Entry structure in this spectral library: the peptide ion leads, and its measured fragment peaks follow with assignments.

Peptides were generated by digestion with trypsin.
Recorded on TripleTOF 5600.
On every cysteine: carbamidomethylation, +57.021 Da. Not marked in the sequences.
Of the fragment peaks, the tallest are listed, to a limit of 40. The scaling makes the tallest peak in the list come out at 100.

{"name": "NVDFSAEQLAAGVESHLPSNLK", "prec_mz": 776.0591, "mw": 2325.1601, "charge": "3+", "mz": [120.083, 186.125, 214.118, 229.120, 235.114, 271.146, 281.114, 329.147, 332.127, 375.184, 558.321, 559.336, 563.247, 661.856, 671.420, 748.842, 749.190, 760.842, 765.393, 782.425, 808.463, 846.952, 895.486, 925.974, 926.496, 944.671, 1024.547, 1058.042, 1180.640, 1251.677, 1322.667, 1322.760, 1323.723, 1763.934, 1998.036, 2113.052, 2222.100, 2261.506, 2262.503, 2326.173], "I": [17.4, 27.1, 15.5, 8.6, 5.2, 5.2, 6.4, 30.7, 10.8, 6.0, 41.9, 6.9, 6.0, 6.9, 6.0, 8.6, 6.9, 6.0, 6.0, 6.0, 6.1, 7.8, 6.9, 17.2, 14.9, 7.8, 11.2, 6.0, 19.1, 15.8, 9.5, 6.9, 8.6, 13.8, 22.8, 100.0, 8.7, 6.0, 10.2, 55.8], "assignment": ["F immonium", "a2", "b2", "int. VE", "", "", "", "b3", "", "", "y5", "", "b5", "y13++", "y6", "", "", "", "", "y15++", "y7", "y16++", "y8", "y18++", "", "", "y9", "", "y11", "y12", "", "", "", "y17", "y19", "y20", "", "", "", "precursor"]}
Probability: 99%

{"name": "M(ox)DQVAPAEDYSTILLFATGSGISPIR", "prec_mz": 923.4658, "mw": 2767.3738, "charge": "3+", "mz": [385.255, 391.128, 462.200, 472.290, 490.191, 561.235, 576.226, 642.389, 710.306, 729.419, 746.300, 775.858, 776.349, 786.443, 818.321, 832.388, 847.362, 856.358, 868.399, 877.398, 885.379, 885.865, 887.492, 906.427, 917.458, 917.805, 941.452, 958.533, 973.390, 1011.487, 1105.596, 1218.708, 1219.685, 1306.535, 1331.768, 1809.832, 1827.798, 1845.792, 2297.108, 2384.136], "I": [21.0, 7.9, 5.0, 42.7, 13.0, 29.0, 6.9, 17.0, 8.9, 14.9, 6.4, 8.9, 6.4, 39.5, 6.0, 7.4, 10.9, 7.0, 7.4, 7.4, 14.5, 13.9, 29.4, 9.1, 8.9, 7.4, 6.0, 13.9, 5.3, 6.8, 30.7, 9.1, 7.0, 5.0, 6.5, 13.4, 28.1, 100.0, 13.0, 5.2], "assignment": ["y3", "b3", "a4", "y4", "b4", "b5", "int. PAEDY", "y6", "", "y7", "", "", "", "y8", "", "", "", "", "", "", "", "", "y9", "", "precursor-H2O+++", "precursor-NH3+++", "", "y10", "b9", "", "y11", "", "", "b12-H2O", "y13", "", "", "", "b22", "b23"]}
Probability: 99%

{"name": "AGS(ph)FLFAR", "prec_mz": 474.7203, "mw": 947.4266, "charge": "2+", "mz": [102.093, 120.083, 129.068, 145.057, 160.074, 172.074, 175.118, 189.099, 191.123, 202.108, 217.097, 219.115, 228.122, 233.167, 246.123, 246.159, 261.162, 274.119, 302.189, 317.159, 330.180, 361.707, 376.204, 387.204, 390.215, 393.224, 425.733, 430.249, 456.264, 458.247, 506.308, 516.288, 585.377, 653.378, 654.399, 722.401, 750.391, 779.420, 820.370, 948.438], "I": [4.5, 33.3, 9.0, 7.1, 9.7, 8.6, 28.4, 11.2, 7.4, 10.7, 7.1, 8.2, 7.8, 9.3, 21.6, 11.9, 9.7, 10.8, 7.6, 14.9, 19.4, 32.4, 12.7, 7.6, 18.6, 80.3, 19.3, 11.5, 3.3, 13.4, 100.0, 9.7, 4.5, 32.4, 3.7, 21.9, 3.3, 27.5, 5.6, 13.3], "assignment": ["", "F immonium", "b2", "", "", "", "y1", "", "", "", "", "", "", "", "", "y2", "", "", "", "", "", "y6-H3PO4++", "y3-NH3", "", "y7-H3PO4++", "y3", "precursor-H3PO4++", "", "", "b5-H3PO4", "y4", "", "", "y5", "", "y6-H3PO4", "", "y7-H3PO4", "y6", "precursor"]}
Probability: 99%